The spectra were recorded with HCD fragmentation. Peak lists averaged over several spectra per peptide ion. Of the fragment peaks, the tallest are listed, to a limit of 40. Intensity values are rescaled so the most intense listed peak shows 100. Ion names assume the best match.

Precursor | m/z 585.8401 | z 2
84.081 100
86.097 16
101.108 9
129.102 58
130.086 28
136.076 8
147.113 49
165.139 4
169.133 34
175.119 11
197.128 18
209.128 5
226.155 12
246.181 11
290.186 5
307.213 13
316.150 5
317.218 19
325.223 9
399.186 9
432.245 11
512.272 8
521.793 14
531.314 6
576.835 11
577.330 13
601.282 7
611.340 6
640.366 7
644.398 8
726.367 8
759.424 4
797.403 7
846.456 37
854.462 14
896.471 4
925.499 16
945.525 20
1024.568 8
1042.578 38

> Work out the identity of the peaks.
147.113 y1+ +K, 246.181 y2+ +V, 317.218 y3+ +A, 432.245 y4+ +D, 531.314 y5+ +V, 644.398 y6+ +L, 759.424 y7+ +D, 846.456 y8+ +S, 945.525 y9+ +V, 1042.578 y10+ +P, 521.793 y10++, 226.155 b2+ +KP, 325.223 b3+ +V, 640.366 b6+ +SDL, 854.462 b8+ +VD, 925.499 b9+ +A, 1024.568 b10+ +V, 129.102 y1-H2O+, 130.086 y1-NH3+, 209.128 b2-NH3+, 307.213 b3-H2O+, 101.108 a1+, 576.835 p-H2O++, 577.330 p-NH3++, 169.133 internal-PV-CO, 197.128 internal-PV, 316.150 internal-SDL, 399.186 internal-PVSD, 512.272 internal-PVSDL, 611.340 internal-PVSDLV, 84.081 K-NH3 immonium, 86.097 L/I immonium

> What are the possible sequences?
KPVSDLVDAVK
Probability: 0.99
Not ruled out: nothing close

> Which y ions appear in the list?
y1, y2, y3, y4, y5, y6, y7, y8, y9 and y10.

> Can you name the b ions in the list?
b2, b3, b6, b8, b9 and b10.

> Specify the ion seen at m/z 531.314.
m/z 531.314 is due to y5+, that is, the last 5 residues (VDAVK), charge 1+.